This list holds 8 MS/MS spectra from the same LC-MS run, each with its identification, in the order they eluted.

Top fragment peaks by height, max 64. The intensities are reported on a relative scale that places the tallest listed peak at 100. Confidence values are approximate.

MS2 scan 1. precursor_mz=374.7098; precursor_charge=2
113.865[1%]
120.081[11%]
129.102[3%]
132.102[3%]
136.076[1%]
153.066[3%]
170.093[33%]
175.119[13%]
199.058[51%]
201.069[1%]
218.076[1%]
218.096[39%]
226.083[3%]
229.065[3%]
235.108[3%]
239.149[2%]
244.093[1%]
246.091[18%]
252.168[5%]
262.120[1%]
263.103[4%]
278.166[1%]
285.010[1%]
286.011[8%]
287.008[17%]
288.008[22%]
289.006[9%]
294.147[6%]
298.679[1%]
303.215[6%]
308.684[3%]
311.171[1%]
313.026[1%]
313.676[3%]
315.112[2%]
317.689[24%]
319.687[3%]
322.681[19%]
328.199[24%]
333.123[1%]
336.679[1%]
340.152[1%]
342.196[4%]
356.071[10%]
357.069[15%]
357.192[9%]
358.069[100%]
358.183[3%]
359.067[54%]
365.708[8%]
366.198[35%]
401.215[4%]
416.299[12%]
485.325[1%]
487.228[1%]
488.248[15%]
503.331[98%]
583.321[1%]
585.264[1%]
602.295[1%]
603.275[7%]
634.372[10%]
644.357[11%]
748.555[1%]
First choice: NMSLKR (prob. 0.98)
Mass error: -1.5 ppm
Fragment assignments:
113.865[1%] ?
120.081[11%] ?
129.102[3%] ?
132.102[3%] ?
136.076[1%] ?
153.066[3%] ?
170.093[33%] ?
175.119[13%] y1
199.058[51%] ?
201.069[1%] ?
218.076[1%] ?
218.096[39%] a2
226.083[3%] ?
229.065[3%] b2-NH3
235.108[3%] ?
239.149[2%] ?
244.093[1%] ?
246.091[18%] b2
252.168[5%] y4 2+
262.120[1%] ?
263.103[4%] ?
278.166[1%] ?
285.010[1%] ?
286.011[8%] ?
287.008[17%] ?
288.008[22%] ?
289.006[9%] ?
294.147[6%] ?
298.679[1%] ?
303.215[6%] y2
308.684[3%] y5-H2O 2+
311.171[1%] ?
313.026[1%] ?
313.676[3%] ?
315.112[2%] b3-H2O
317.689[24%] y5 2+
319.687[3%] ?
322.681[19%] ?
328.199[24%] ?
333.123[1%] b3
336.679[1%] ?
340.152[1%] ?
342.196[4%] ?
356.071[10%] ?
357.069[15%] ?
357.192[9%] ?
358.069[100%] ?
358.183[3%] ?
359.067[54%] ?
365.708[8%] prec-H2O 2+
366.198[35%] prec-NH3 2+
401.215[4%] ?
416.299[12%] y3
485.325[1%] y4-H2O
487.228[1%] ?
488.248[15%] ?
503.331[98%] y4
583.321[1%] ?
585.264[1%] ?
602.295[1%] ?
603.275[7%] ?
634.372[10%] y5
644.357[11%] ?
748.555[1%] ?

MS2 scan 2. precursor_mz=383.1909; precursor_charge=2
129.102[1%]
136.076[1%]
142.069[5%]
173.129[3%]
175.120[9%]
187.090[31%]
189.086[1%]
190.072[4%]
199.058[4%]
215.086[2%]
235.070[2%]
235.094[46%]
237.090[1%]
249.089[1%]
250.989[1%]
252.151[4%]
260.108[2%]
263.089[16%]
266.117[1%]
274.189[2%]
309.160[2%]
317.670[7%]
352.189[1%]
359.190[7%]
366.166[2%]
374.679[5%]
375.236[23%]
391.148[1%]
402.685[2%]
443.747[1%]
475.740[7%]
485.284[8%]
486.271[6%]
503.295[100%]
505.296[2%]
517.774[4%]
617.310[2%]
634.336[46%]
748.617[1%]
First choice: MMQTVR (prob. 0.99)
Mass error: -0.1 ppm
Fragment assignments:
129.102[1%] ?
136.076[1%] ?
142.069[5%] ?
173.129[3%] ?
175.120[9%] y1
187.090[31%] ?
189.086[1%] ?
190.072[4%] ?
199.058[4%] ?
215.086[2%] ?
235.070[2%] ?
235.094[46%] a2
237.090[1%] ?
249.089[1%] ?
250.989[1%] ?
252.151[4%] y4 2+
260.108[2%] internal MQ
263.089[16%] b2
266.117[1%] ?
274.189[2%] y2
309.160[2%] y5-NH3 2+
317.670[7%] y5 2+
352.189[1%] ?
359.190[7%] ?
366.166[2%] ?
374.679[5%] prec-NH3 2+
375.236[23%] y3
391.148[1%] b3
402.685[2%] ?
443.747[1%] ?
475.740[7%] ?
485.284[8%] y4-H2O
486.271[6%] y4-NH3
503.295[100%] y4
505.296[2%] ?
517.774[4%] ?
617.310[2%] y5-NH3
634.336[46%] y5
748.617[1%] ?

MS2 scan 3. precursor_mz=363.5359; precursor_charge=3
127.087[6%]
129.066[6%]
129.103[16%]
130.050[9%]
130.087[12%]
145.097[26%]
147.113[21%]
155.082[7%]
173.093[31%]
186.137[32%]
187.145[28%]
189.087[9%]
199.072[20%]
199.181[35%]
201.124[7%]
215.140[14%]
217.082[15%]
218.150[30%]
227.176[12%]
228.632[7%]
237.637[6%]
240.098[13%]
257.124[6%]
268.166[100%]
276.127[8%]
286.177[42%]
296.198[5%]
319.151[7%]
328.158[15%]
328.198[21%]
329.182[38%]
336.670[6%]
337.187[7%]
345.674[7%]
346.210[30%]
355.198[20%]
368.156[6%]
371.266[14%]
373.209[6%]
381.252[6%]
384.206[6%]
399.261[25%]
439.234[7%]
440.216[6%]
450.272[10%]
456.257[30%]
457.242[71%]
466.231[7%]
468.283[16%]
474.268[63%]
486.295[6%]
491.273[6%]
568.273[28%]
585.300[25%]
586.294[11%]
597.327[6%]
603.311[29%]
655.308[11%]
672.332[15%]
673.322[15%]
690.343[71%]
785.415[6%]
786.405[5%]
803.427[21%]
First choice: ATIISEQQAK (prob. 0.99)
Mass error: -1.3 ppm
Fragment assignments:
127.087[6%] ?
129.066[6%] ?
129.103[16%] y1-H2O
130.050[9%] ?
130.087[12%] y1-NH3
145.097[26%] a2
147.113[21%] y1
155.082[7%] b2-H2O
173.093[31%] b2
186.137[32%] ?
187.145[28%] internal TI-CO
189.087[9%] internal SE-CO
199.072[20%] internal SE-H2O
199.181[35%] internal II-CO
201.124[7%] y2-NH3
215.140[14%] internal TI
217.082[15%] internal SE
218.150[30%] y2
227.176[12%] internal II
228.632[7%] ?
237.637[6%] y4 2+
240.098[13%] ?
257.124[6%] internal QQ
268.166[100%] b3-H2O
276.127[8%] ?
286.177[42%] b3
296.198[5%] ?
319.151[7%] ?
328.158[15%] ?
328.198[21%] y3-H2O
329.182[38%] y3-NH3
336.670[6%] y6-H2O 2+
337.187[7%] ?
345.674[7%] y6 2+
346.210[30%] y3
355.198[20%] ?
368.156[6%] ?
371.266[14%] a4
373.209[6%] ?
381.252[6%] b4-H2O
384.206[6%] ?
399.261[25%] b4
439.234[7%] ?
440.216[6%] ?
450.272[10%] ?
456.257[30%] y4-H2O
457.242[71%] y4-NH3
466.231[7%] ?
468.283[16%] b5-H2O
474.268[63%] y4
486.295[6%] b5
491.273[6%] ?
568.273[28%] ?
585.300[25%] y5-H2O
586.294[11%] ?
597.327[6%] b6-H2O
603.311[29%] y5
655.308[11%] ?
672.332[15%] y6-H2O
673.322[15%] y6-NH3
690.343[71%] y6
785.415[6%] y7-H2O
786.405[5%] y7-NH3
803.427[21%] y7

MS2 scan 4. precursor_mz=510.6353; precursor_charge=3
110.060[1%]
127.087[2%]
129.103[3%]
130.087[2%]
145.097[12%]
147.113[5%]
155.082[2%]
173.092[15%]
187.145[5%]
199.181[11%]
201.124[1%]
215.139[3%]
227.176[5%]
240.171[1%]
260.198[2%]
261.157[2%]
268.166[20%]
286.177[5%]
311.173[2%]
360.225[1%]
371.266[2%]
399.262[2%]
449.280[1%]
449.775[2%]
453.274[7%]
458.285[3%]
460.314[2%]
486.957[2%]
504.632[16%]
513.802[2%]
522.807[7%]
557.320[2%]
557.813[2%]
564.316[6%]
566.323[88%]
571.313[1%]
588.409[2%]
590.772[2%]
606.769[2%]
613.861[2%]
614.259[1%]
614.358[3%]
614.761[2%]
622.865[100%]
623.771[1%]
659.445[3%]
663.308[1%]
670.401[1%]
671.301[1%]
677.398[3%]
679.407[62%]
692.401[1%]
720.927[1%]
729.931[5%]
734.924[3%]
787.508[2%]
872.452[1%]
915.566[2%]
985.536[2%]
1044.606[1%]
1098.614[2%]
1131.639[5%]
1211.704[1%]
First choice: ATIISEQQAKSLLK (prob. 0.99)
Mass error: +1.1 ppm
Fragment assignments:
110.060[1%] ?
127.087[2%] ?
129.103[3%] y1-H2O
130.087[2%] y1-NH3
145.097[12%] a2
147.113[5%] y1
155.082[2%] b2-H2O
173.092[15%] b2
187.145[5%] y3 2+
199.181[11%] internal II-CO
201.124[1%] internal IS
215.139[3%] internal TI
227.176[5%] internal II
240.171[1%] ?
260.198[2%] y2
261.157[2%] ?
268.166[20%] b3-H2O
286.177[5%] b3
311.173[2%] ?
360.225[1%] ?
371.266[2%] a4
399.262[2%] b4
449.280[1%] y8-H2O 2+
449.775[2%] y8-NH3 2+
453.274[7%] y12 3+
458.285[3%] y8 2+
460.314[2%] y4
486.957[2%] y13 3+
504.632[16%] prec-H2O 3+
513.802[2%] y9-H2O 2+
522.807[7%] y9 2+
557.320[2%] y10-H2O 2+
557.813[2%] y10-NH3 2+
564.316[6%] ?
566.323[88%] y10 2+
571.313[1%] ?
588.409[2%] y5
590.772[2%] ?
606.769[2%] ?
613.861[2%] y11-H2O 2+
614.259[1%] ?
614.358[3%] y11-H2O 2+ isotope
614.761[2%] ?
622.865[100%] y11 2+
623.771[1%] ?
659.445[3%] y6
663.308[1%] ?
670.401[1%] y12-H2O 2+
671.301[1%] ?
677.398[3%] ?
679.407[62%] y12 2+
692.401[1%] b13 2+
720.927[1%] y13-H2O 2+
729.931[5%] y13 2+
734.924[3%] ?
787.508[2%] y7
872.452[1%] ?
915.566[2%] y8
985.536[2%] ?
1044.606[1%] y9
1098.614[2%] ?
1131.639[5%] y10
1211.704[1%] ?

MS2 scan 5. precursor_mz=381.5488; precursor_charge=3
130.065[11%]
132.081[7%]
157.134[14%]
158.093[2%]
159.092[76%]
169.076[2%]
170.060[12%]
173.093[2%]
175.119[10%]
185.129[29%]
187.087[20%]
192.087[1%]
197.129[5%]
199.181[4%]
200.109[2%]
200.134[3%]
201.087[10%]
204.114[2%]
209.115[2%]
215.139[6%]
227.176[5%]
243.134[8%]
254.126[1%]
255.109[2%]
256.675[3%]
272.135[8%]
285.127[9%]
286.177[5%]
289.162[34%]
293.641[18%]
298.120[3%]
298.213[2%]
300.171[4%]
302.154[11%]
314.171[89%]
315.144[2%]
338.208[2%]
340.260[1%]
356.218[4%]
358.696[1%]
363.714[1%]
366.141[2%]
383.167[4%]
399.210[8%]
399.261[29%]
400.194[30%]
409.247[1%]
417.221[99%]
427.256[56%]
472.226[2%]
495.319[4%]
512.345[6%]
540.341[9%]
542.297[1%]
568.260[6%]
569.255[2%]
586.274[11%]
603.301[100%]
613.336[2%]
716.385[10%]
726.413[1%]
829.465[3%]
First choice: LAEIIWQNR (prob. 0.99)
Mass error: +0.2 ppm
Fragment assignments:
130.065[11%] ?
132.081[7%] ?
157.134[14%] a2
158.093[2%] y1-NH3
159.092[76%] imm(W)
169.076[2%] ?
170.060[12%] ?
173.093[2%] internal AE-CO
175.119[10%] y1
185.129[29%] b2
187.087[20%] ?
192.087[1%] ?
197.129[5%] ?
199.181[4%] internal II-CO
200.109[2%] ?
200.134[3%] ?
201.087[10%] internal AE
204.114[2%] ?
209.115[2%] y3 2+
215.139[6%] internal EI-CO
227.176[5%] internal II
243.134[8%] internal EI
254.126[1%] ?
255.109[2%] ?
256.675[3%] ?
272.135[8%] y2-NH3
285.127[9%] ?
286.177[5%] a3
289.162[34%] y2
293.641[18%] y4-NH3 2+
298.120[3%] ?
298.213[2%] ?
300.171[4%] internal IW
302.154[11%] y4 2+
314.171[89%] b3
315.144[2%] internal WQ
338.208[2%] internal EII-H2O
340.260[1%] ?
356.218[4%] internal EII
358.696[1%] y5 2+
363.714[1%] ?
366.141[2%] ?
383.167[4%] ?
399.210[8%] y3-H2O
399.261[29%] a4
400.194[30%] y3-NH3
409.247[1%] b4-H2O
417.221[99%] y3
427.256[56%] b4
472.226[2%] ?
495.319[4%] ?
512.345[6%] a5
540.341[9%] b5
542.297[1%] internal EIIW
568.260[6%] ?
569.255[2%] ?
586.274[11%] y4-NH3
603.301[100%] y4
613.336[2%] ?
716.385[10%] y5
726.413[1%] b6
829.465[3%] y6

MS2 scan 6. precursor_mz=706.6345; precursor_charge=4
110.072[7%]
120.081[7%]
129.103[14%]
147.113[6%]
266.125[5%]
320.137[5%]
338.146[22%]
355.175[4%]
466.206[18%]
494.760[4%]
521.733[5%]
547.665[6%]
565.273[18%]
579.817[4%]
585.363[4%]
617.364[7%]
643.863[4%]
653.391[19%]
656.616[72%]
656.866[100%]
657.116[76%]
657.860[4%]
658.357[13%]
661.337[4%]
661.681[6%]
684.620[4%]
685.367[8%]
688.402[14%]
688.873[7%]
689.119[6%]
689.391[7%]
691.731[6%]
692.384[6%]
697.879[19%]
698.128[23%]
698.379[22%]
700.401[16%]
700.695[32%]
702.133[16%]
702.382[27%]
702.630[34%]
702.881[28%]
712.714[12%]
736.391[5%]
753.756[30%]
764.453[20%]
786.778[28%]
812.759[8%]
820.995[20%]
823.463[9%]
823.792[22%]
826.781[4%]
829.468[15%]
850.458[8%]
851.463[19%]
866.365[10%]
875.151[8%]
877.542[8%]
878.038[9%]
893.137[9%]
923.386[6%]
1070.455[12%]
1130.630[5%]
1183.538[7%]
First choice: AEHQVGEDGFLLKIKLGHYATQLQK (prob. 0.99)
Mass error: +0.3 ppm
Fragment assignments:
110.072[7%] imm(H)
120.081[7%] imm(F)
129.103[14%] y1-H2O
147.113[6%] y1
266.125[5%] internal HQ
320.137[5%] b3-H2O
338.146[22%] b3
355.175[4%] ?
466.206[18%] b4
494.760[4%] y8 2+
521.733[5%] ?
547.665[6%] y14 3+
565.273[18%] b5
579.817[4%] y10 2+
585.363[4%] y15 3+
617.364[7%] y5
643.863[4%] y11 2+
653.391[19%] y17 3+
656.616[72%] y23 4+
656.866[100%] y23 4+ isotope
657.116[76%] y23 4+ 2nd isotope
657.860[4%] ?
658.357[13%] b18 3+
661.337[4%] ?
661.681[6%] ?
684.620[4%] ?
685.367[8%] ?
688.402[14%] y6
688.873[7%] y24 4+
689.119[6%] y24 4+ isotope
689.391[7%] ?
691.731[6%] y18 3+
692.384[6%] ?
697.879[19%] ?
698.128[23%] ?
698.379[22%] ?
700.401[16%] y12 2+
700.695[32%] ?
702.133[16%] prec-H2O 4+
702.382[27%] prec-NH3 4+
702.630[34%] prec-NH3 4+ isotope
702.881[28%] prec-NH3 4+ 2nd isotope
712.714[12%] b19 3+
736.391[5%] b20 3+
753.756[30%] y20 3+
764.453[20%] y13 2+
786.778[28%] y21 3+
812.759[8%] b22 3+
820.995[20%] y14 2+
823.463[9%] ?
823.792[22%] ?
826.781[4%] ?
829.468[15%] y22 3+
850.458[8%] b23 3+
851.463[19%] y7
866.365[10%] b8
875.151[8%] y23 3+
877.542[8%] y15 2+
878.038[9%] y15 2+ isotope
893.137[9%] b24 3+
923.386[6%] b9
1070.455[12%] b10
1130.630[5%] ?
1183.538[7%] b11

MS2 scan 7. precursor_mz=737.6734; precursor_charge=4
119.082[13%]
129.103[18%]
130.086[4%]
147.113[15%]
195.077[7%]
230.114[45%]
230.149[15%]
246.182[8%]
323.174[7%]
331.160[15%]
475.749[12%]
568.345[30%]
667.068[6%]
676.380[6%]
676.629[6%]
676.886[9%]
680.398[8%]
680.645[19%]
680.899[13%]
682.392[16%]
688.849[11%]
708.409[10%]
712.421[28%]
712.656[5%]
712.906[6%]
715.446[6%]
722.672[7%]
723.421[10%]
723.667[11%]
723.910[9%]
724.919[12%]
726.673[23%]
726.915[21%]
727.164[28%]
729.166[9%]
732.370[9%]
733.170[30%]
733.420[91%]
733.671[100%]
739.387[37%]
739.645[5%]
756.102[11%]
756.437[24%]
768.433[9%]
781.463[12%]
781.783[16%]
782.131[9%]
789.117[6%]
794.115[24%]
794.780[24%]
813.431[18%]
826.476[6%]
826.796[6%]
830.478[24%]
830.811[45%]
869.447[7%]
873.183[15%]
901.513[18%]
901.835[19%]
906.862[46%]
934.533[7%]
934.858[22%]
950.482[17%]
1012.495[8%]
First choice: TQTKFAATVRLLVGGKLNVHMNPPQVK (prob. 0.90)
Mass error: +1.9 ppm
Fragment assignments:
119.082[13%] ?
129.103[18%] y1-H2O
130.086[4%] y1-NH3
147.113[15%] y1
195.077[7%] ?
230.114[45%] b2
230.149[15%] internal TK
246.182[8%] y2
323.174[7%] internal PPQ
331.160[15%] b3
475.749[12%] y8 2+
568.345[30%] y5
667.068[6%] ?
676.380[6%] ?
676.629[6%] ?
676.886[9%] ?
680.398[8%] y25 4+
680.645[19%] y25 4+ isotope
680.899[13%] y25 4+ 2nd isotope
682.392[16%] y6
688.849[11%] ?
708.409[10%] ?
712.421[28%] b20 3+
712.656[5%] ?
712.906[6%] ?
715.446[6%] ?
722.672[7%] ?
723.421[10%] ?
723.667[11%] ?
723.910[9%] ?
724.919[12%] ?
726.673[23%] ?
726.915[21%] ?
727.164[28%] ?
729.166[9%] ?
732.370[9%] ?
733.170[30%] prec-H2O 4+
733.420[91%] prec-NH3 4+
733.671[100%] prec-NH3 4+ isotope
739.387[37%] ?
739.645[5%] ?
756.102[11%] b21 3+
756.437[24%] b21 3+ isotope
768.433[9%] ?
781.463[12%] y22 3+
781.783[16%] ?
782.131[9%] ?
789.117[6%] ?
794.115[24%] b22 3+
794.780[24%] ?
813.431[18%] y7
826.476[6%] b23 3+
826.796[6%] ?
830.478[24%] y23 3+
830.811[45%] y23 3+ isotope
869.447[7%] ?
873.183[15%] y24 3+
901.513[18%] b25 3+
901.835[19%] ?
906.862[46%] y25 3+
934.533[7%] b26 3+
934.858[22%] ?
950.482[17%] y8
1012.495[8%] ?

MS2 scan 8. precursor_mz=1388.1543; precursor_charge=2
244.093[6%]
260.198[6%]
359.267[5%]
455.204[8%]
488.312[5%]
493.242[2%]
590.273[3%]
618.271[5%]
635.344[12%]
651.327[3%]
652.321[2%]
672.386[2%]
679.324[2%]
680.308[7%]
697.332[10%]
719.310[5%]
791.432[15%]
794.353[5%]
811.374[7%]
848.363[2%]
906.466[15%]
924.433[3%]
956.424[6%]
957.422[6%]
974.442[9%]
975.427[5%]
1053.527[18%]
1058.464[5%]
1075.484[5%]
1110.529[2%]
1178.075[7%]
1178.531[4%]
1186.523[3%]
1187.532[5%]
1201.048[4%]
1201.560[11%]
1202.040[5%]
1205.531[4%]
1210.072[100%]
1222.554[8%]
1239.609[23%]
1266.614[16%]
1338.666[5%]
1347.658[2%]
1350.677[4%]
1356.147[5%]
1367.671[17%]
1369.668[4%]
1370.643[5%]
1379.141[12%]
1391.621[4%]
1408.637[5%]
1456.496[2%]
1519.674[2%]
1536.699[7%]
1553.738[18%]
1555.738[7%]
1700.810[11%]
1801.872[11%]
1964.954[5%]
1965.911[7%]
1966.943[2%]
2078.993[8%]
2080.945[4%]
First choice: ENLPGWNYTFWQWFDGVM[Oxidation]EVLK (prob. 0.99)
Mass error: +3.7 ppm
Fragment assignments:
244.093[6%] b2
260.198[6%] y2
359.267[5%] y3
455.204[8%] internal PGWN
488.312[5%] y4
493.242[2%] b5-H2O
590.273[3%] ?
618.271[5%] internal PGWNY
635.344[12%] y5
651.327[3%] ?
652.321[2%] ?
672.386[2%] ?
679.324[2%] b6-H2O
680.308[7%] b6-NH3
697.332[10%] b6
719.310[5%] ?
791.432[15%] y7
794.353[5%] b7-NH3
811.374[7%] b7
848.363[2%] ?
906.466[15%] y8
924.433[3%] ?
956.424[6%] b8-H2O
957.422[6%] b8-NH3
974.442[9%] b8
975.427[5%] ?
1053.527[18%] y9
1058.464[5%] b9-NH3
1075.484[5%] b9
1110.529[2%] ?
1178.075[7%] y19-CH4SO 2+
1178.531[4%] ?
1186.523[3%] ?
1187.532[5%] ?
1201.048[4%] y19-H2O 2+
1201.560[11%] y19-NH3 2+
1202.040[5%] ?
1205.531[4%] b10-NH3
1210.072[100%] y19 2+
1222.554[8%] b10
1239.609[23%] y10
1266.614[16%] y20 2+
1338.666[5%] ?
1347.658[2%] ?
1350.677[4%] ?
1356.147[5%] prec-CH4SO 2+
1367.671[17%] y11
1369.668[4%] ?
1370.643[5%] ?
1379.141[12%] prec-H2O 2+
1391.621[4%] b11-NH3
1408.637[5%] b11
1456.496[2%] ?
1519.674[2%] b12-NH3
1536.699[7%] b12
1553.738[18%] y12
1555.738[7%] ?
1700.810[11%] y13
1801.872[11%] y14
1964.954[5%] y15
1965.911[7%] ?
1966.943[2%] ?
2078.993[8%] y16
2080.945[4%] ?

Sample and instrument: organism=Homo sapiens. Proteolysis: trypsin. Precursor fragmentation: HCD.